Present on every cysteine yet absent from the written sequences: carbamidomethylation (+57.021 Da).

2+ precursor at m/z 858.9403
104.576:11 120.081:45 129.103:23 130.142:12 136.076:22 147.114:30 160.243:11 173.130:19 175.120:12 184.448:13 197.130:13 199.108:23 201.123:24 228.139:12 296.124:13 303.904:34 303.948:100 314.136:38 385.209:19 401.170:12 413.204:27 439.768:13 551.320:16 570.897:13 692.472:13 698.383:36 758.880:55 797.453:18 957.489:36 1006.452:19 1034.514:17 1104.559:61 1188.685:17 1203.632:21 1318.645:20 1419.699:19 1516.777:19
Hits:
* LSPTDVFCVFYQLK, 99%
Modifications: only the fixed ones; Molecular formula: C81H121N17O22S; Monoisotopic mass: 1715.8593 Da; Bond coverage: 10 of 13; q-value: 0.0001; From protein: Proteasome assembly chaperone 1 (Psmg1, Q9JK23)
Marked peaks: 120.081 [imm. F]; 129.103 [y1-H2O]; 136.076 [imm. Y]; 147.114 [y1]; 173.130 [a2]; 199.108 [PT internal]; 201.123 [b2]; 296.124 [PTD-H2O internal]; 314.136 [PTD internal]; 401.170 [SPTD internal]; 413.204 [PTDV internal]; 551.320 [y4]; 698.383 [y5]; 758.880 [y12^2]; 797.453 [y6]; 957.489 [y7]; 1104.559 [y8]; 1203.632 [y9]; 1318.645 [y10]; 1419.699 [y11]; 1516.777 [y12]

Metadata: The biological material was derived from Mus musculus. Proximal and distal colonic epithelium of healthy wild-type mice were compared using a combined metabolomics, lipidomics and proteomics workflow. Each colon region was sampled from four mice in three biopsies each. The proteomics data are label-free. Conditions of this sample: genotype: wild type; health: healthy. Digested with trypsin. Peptides were fragmented with HCD and the spectra were recorded on Q Exactive HF-X.